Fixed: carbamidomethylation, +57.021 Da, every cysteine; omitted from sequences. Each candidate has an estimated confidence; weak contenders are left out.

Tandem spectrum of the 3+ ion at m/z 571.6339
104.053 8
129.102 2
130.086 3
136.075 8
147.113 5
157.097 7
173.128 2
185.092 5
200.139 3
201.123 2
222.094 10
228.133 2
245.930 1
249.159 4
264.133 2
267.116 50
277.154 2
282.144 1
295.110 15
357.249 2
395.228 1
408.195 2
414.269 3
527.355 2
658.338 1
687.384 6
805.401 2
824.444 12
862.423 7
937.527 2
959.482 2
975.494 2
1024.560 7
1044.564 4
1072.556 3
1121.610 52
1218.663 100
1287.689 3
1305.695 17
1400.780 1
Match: MYLSPPSIHCLGPIK, confident
Share of listed intensity explained: 90%
Bonds covered: 12 of 14
Order not shown by the fragments: M1-Y2, P13-I14
Fragment annotation:
- 104.053: Imm-M
- 129.102: y1-H2O
- 130.086: y1-NH3
- 136.075: Imm-Y
- 147.113: y1
- 157.097: int(SP-CO)
- 173.128: int(LS-CO)
- 185.092: int(SP)
- 201.123: int(LS)
- 249.159: int(YL-CO)
- 264.133: int(SPP-H2O)
- 267.116: a2
- 277.154: int(YL)
- 282.144: int(SPP)
- 295.110: b2
- 357.249: y3
- 395.228: int(LSPP)
- 408.195: b3
- 414.269: y4
- 527.355: y5
- 687.384: y6
- 824.444: y7
- 937.527: y8
- 1024.560: y9
- 1121.610: y10
- 1218.663: y11
- 1287.689: y12-H2O
- 1305.695: y12
- 1400.780: y13-H2O

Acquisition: Digestion enzyme: trypsin. The instrument was Orbitrap Fusion Lumos.